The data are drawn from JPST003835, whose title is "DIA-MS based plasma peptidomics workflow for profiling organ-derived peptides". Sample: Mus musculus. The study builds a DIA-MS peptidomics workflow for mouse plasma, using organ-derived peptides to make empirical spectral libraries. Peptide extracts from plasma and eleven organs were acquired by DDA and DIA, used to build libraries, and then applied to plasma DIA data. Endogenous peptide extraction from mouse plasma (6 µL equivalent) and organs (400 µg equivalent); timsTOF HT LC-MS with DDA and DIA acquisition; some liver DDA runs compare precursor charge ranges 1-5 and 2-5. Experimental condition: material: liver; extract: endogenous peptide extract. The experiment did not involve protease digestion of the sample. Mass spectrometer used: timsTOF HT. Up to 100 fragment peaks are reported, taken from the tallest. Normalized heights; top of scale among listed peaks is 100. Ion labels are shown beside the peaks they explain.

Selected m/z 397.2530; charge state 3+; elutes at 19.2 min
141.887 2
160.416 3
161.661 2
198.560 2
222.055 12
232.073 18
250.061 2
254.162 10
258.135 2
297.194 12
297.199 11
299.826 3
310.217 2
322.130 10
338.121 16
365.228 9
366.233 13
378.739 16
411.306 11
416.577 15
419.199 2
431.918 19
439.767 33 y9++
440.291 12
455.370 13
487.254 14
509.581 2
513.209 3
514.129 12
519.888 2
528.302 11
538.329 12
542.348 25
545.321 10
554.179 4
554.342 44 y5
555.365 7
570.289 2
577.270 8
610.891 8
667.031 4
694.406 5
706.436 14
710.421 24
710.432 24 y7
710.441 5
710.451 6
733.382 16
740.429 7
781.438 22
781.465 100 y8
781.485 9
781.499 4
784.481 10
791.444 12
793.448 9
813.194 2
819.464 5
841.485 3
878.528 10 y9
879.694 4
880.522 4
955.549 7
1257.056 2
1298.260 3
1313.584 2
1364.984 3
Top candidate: VVIPAGVPRKPG (0.90)
Mods: none
Bonds covered: 4 of 11
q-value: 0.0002
Source protein: Malate dehydrogenase, mitochondrial (Mdh2, P08249)
Residues: 96-107
Organism: Mus musculus
Order taken from the database: V1-I3, G6-V7, P8-G12